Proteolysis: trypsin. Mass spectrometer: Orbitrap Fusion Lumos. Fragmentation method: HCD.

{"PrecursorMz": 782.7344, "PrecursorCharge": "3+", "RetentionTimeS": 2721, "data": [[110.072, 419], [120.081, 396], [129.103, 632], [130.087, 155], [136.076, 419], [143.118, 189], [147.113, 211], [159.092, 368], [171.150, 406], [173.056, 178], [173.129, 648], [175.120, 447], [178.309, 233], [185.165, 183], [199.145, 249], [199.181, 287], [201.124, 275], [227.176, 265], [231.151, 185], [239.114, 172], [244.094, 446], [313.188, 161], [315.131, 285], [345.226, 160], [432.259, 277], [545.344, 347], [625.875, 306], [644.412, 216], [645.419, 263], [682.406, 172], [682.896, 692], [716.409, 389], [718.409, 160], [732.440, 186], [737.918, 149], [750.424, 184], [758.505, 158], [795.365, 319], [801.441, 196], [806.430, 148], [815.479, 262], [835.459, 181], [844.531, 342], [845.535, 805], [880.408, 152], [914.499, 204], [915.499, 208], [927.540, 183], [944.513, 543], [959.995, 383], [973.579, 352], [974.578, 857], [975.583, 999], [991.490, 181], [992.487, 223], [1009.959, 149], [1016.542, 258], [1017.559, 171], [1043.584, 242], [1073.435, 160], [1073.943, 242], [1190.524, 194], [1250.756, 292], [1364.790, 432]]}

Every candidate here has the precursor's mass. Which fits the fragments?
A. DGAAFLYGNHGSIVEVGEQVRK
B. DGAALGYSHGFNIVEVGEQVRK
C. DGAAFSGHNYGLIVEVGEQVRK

Candidate B. b and y ions with a match: 11 for A, 13 for B and 10 for C.

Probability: 99%
Peak annotations: 110.072 = imm. H | 120.081 = imm. F | 129.103 = y(1)-H2O | 130.087 = y(1)-NH3 | 136.076 = imm. Y | 147.113 = y(1) | 173.056 = b(2) | 244.094 = b(3) | 313.188 = GAAL internal | 315.131 = b(4) | 716.409 = y(6) | 737.918 = y(13)++ | 806.430 = y(14)++ | 815.479 = y(7) | 944.513 = y(8) | 959.995 = y(17)++ | 1016.542 = y(18)++ | 1043.584 = y(9) | 1190.524 = b(12)